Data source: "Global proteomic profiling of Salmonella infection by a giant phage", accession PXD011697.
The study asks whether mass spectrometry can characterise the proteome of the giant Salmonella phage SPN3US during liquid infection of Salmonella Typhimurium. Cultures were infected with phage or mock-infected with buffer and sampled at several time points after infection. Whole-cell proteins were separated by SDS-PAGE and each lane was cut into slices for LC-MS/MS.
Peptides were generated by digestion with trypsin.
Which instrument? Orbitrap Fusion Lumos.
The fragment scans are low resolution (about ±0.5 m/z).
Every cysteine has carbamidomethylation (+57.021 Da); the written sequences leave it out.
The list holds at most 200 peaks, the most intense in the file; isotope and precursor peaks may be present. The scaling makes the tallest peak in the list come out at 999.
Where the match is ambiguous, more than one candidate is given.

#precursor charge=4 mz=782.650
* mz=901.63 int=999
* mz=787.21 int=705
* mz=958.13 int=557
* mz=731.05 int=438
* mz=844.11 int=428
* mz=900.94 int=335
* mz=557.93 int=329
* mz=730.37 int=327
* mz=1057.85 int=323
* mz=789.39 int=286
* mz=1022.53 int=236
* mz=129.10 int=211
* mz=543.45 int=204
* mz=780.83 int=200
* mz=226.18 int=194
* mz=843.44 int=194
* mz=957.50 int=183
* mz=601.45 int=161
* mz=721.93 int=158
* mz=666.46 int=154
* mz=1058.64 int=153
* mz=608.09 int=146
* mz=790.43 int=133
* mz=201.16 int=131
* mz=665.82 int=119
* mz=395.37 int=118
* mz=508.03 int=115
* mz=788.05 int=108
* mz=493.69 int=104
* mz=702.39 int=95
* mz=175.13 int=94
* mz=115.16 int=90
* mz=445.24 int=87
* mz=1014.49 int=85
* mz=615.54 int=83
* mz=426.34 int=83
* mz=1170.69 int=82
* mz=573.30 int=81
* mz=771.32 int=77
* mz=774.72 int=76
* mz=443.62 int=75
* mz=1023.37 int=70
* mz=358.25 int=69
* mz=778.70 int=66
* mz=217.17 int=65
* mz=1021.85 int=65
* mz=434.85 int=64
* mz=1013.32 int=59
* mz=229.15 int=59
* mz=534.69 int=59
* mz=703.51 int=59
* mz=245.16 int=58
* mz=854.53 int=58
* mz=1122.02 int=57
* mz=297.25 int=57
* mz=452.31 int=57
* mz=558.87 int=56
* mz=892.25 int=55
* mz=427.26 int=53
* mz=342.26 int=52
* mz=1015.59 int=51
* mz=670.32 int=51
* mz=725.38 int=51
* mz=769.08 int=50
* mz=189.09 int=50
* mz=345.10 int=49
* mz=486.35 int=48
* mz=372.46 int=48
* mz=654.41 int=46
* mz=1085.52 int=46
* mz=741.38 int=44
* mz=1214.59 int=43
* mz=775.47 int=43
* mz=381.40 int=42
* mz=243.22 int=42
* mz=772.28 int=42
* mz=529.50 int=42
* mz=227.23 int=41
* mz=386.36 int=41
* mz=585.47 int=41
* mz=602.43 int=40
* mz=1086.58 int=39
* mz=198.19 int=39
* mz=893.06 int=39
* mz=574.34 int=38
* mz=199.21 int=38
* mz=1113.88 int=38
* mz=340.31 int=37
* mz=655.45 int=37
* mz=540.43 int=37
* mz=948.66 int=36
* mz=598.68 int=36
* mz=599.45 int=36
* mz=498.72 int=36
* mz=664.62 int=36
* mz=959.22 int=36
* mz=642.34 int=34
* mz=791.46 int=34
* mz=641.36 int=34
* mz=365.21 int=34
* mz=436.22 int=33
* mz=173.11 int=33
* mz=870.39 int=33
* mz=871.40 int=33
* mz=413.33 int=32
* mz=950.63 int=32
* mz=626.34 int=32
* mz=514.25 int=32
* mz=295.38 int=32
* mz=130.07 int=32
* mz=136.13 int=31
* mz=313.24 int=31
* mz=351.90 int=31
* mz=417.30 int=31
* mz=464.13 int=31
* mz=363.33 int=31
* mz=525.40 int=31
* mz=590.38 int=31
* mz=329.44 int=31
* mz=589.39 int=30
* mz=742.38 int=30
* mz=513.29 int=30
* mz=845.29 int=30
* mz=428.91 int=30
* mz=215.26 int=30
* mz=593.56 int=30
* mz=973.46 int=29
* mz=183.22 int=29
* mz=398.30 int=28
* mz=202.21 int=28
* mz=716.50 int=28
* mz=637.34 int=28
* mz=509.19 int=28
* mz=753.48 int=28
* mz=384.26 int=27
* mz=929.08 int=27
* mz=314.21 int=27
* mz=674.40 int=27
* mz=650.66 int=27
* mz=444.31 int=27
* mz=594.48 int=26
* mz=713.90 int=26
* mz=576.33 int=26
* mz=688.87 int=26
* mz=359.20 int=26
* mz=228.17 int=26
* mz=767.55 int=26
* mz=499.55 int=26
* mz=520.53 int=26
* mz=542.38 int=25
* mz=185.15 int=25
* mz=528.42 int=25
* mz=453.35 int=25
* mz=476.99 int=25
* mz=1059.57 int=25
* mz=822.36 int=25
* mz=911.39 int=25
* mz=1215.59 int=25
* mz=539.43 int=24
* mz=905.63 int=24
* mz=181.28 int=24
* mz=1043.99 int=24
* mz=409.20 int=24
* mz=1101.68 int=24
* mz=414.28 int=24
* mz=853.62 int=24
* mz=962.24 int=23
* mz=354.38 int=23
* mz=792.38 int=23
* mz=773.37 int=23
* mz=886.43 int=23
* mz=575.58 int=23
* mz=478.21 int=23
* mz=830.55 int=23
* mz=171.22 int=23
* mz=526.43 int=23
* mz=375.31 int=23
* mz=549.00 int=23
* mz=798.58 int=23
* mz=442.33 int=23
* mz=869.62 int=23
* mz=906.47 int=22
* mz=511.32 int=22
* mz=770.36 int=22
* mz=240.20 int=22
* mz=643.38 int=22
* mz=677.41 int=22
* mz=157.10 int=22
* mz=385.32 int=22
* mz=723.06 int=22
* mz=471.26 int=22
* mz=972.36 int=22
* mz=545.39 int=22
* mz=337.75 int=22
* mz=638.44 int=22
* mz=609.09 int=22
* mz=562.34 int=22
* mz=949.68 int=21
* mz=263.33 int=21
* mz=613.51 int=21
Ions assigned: 175.13 -> y_1 +R; 417.30 -> y_3 +LE; 601.45 -> y_5 +AL; 493.69 -> y_8^2 +RLD; 557.93 -> y_9^2 +E; 615.54 -> y_10^2 +D; 665.82 -> y_11^2 +T; 730.37 -> y_12^2 +E; 787.21 -> y_13^2 +L; 900.94 -> y_15^2 +DL; 957.50 -> y_16^2 +L; 1022.53 -> y_17^2 +E; 1057.85 -> y_18^2 +A; 217.17 -> b_2 +SE; 345.10 -> b_3 +K; 442.33 -> b_4 +P; 702.39 -> b_6 +M[Oxidation]L; 789.39 -> b_7 +S; 395.37 -> b_7^2; 886.43 -> b_8 +P; 1014.49 -> b_9 +Q; 508.03 -> b_9^2; 1085.52 -> b_10 +A; 543.45 -> b_10^2; 1214.59 -> b_11 +E; 608.09 -> b_11^2; 721.93 -> b_13^2 +LD; 843.44 -> y_14^2 or b_22^3; 602.43 -> y_5 13C; 790.43 -> b_7 13C; 1015.59 -> b_9 13C; 1086.58 -> b_10 13C; 1215.59 -> b_11 13C
Leading candidate: SEKPM[Oxidation]LSPQAELDLLETDERLDALLER
Est. probability: 99%
Next best: -
Modifications: oxidation on M5; Monoisotopic mass: 3126.5755 Da; Explained intensity: 35%; Backbone bonds with an ion: 20 of 26; Order not fixed by the main ion series: S1-E2, M5-L6, R20-D22, A23-L24, L25-E26